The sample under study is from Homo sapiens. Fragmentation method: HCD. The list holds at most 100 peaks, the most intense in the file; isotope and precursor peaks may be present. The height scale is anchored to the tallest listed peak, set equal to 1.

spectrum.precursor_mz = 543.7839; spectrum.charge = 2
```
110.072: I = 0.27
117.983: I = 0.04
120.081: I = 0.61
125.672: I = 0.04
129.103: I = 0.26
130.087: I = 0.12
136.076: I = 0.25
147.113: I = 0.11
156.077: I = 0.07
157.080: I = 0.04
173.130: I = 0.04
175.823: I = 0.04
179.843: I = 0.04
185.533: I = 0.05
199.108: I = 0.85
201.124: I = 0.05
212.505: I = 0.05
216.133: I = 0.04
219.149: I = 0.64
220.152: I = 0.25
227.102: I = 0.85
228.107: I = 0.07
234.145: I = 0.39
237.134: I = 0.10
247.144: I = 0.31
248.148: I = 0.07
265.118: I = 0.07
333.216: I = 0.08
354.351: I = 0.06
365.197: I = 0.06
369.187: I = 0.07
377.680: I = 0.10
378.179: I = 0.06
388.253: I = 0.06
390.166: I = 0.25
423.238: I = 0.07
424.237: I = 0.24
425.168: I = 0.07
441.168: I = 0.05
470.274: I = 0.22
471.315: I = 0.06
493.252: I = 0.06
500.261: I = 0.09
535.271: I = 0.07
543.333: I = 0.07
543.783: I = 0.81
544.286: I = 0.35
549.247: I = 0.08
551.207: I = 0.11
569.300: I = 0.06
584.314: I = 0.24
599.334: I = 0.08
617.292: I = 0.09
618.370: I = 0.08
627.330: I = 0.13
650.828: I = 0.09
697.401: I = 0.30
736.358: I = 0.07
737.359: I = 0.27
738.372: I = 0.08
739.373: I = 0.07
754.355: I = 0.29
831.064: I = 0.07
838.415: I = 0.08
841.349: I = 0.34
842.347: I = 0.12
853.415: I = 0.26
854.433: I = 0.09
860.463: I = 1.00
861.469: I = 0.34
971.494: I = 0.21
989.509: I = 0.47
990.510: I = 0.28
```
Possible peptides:
1) PEYLNHVSK (firm)
Formula: C49H75N13O15 | Cleavages seen: 8 of 8 | From protein: Cullin-4A (CUL4A, Q13619) | Protein positions: 257-265 | Stretches of unproven order: none
Fragment annotation:
860.46	y7
227.10	b2
199.11	a2
543.78	prec++
989.51	y8
234.15	y2
544.29	prec++ isotope
861.47	y7 isotope
697.40	y6
754.36	b6
990.51	y8 isotope
110.07	imm(H)
129.10	y1-H2O
853.42	b7
136.08	imm(Y)
390.17	b3
584.31	y5
470.27	y4
971.49	y8-H2O
130.09	y1-NH3
147.11	y1
377.68	b6++
237.13	internal HV
617.29	b5
333.22	y3
535.27	prec-NH3++
228.11	b2 isotope
378.18	b6++ isotope
216.13	y2-H2O